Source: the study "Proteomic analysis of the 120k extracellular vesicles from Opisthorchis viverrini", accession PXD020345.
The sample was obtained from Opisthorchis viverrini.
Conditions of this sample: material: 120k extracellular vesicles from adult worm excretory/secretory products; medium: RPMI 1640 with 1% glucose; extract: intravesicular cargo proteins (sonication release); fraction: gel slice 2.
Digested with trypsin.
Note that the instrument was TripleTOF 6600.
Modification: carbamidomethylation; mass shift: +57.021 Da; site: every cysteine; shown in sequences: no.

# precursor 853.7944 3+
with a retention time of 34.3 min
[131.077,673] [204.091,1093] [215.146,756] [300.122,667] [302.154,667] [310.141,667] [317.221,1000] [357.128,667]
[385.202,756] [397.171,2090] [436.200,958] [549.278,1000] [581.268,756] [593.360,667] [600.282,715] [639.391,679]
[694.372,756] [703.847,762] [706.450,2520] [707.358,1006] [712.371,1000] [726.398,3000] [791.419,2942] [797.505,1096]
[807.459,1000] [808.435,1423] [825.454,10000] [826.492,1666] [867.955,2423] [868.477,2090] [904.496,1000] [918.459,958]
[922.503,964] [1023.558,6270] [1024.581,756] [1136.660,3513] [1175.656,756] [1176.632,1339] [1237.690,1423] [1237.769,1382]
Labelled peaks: {"y3": 317.221, "y5": 593.360, "y6": 706.450, "y9": 1023.558, "y10": 1136.660, "y11": 1237.690, "y16++": 867.955, "b6": 726.398, "b7": 825.454, "b8": 922.503, "b13++": 712.371, "b7-H2O": 807.459, "b7-NH3": 808.435, "b8-H2O": 904.496, "b13-NH3++": 703.847, "b17-H2O++": 918.459, "internal PDS": 300.122, "internal PPD": 310.141, "internal PPDS": 397.171}
Putative peptide: VVHLNYVPPDSTTIDTTLYLIGK
Probability correct: 90%
Molecular formula: C118H187N27O36; Calculated monoisotopic mass: 2558.3632 Da; Precursor error: -0.7 ppm; Intensity explained: 65%; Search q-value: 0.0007; Measured neutral mass: 2558.361 Da; Stretches of unproven order: V1-Y6, P9-T12, D15-T17, Y19-L20, I21-K23